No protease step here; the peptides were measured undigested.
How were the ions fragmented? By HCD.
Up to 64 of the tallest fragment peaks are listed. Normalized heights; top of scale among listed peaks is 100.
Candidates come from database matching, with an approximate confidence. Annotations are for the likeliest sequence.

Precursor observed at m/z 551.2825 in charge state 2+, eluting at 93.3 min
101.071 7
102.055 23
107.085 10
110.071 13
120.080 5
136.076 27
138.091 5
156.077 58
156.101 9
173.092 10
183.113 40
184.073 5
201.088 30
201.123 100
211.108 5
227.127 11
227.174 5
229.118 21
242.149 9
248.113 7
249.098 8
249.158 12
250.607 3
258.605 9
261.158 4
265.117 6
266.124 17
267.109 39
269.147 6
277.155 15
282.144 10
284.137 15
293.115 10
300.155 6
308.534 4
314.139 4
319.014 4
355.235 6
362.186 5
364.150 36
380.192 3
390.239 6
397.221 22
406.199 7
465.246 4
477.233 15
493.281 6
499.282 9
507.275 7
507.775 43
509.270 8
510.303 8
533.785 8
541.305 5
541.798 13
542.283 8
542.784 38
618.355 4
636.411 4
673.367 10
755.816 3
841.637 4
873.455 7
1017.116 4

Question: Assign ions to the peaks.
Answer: 156.077 y1 +H; 284.137 y2 +Q; 397.221 y3 +L; 510.303 y4 +L; 673.367 y5 +Y; 873.455 y7 +AE; 229.118 b2 +EV; 300.155 b3 +A; 266.124 y2-H2O; 267.109 y2-NH3; 380.192 y3-NH3; 493.281 y4-NH3; 211.108 b2-H2O; 282.144 b3-H2O; 102.055 a1; 201.123 a2; 542.283 parent-H2O²⁺; 173.092 AE-CO internal; 201.088 AE internal; 227.174 LL internal; 242.149 LQ internal; 249.158 YL-CO internal; 265.117 EY-CO internal; 277.155 YL internal; 293.115 EY internal; 355.235 LLQ internal; 364.150 AEY internal; 390.239 YLL internal; 406.199 EYL internal; 477.233 AEYL internal; 101.071 Q immonium; 110.071 H immonium; 136.076 Y immonium

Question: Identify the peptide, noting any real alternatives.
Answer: EVAEYLLQH
How sure: 99%

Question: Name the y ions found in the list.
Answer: y1, y2, y3, y4, y5 and y7.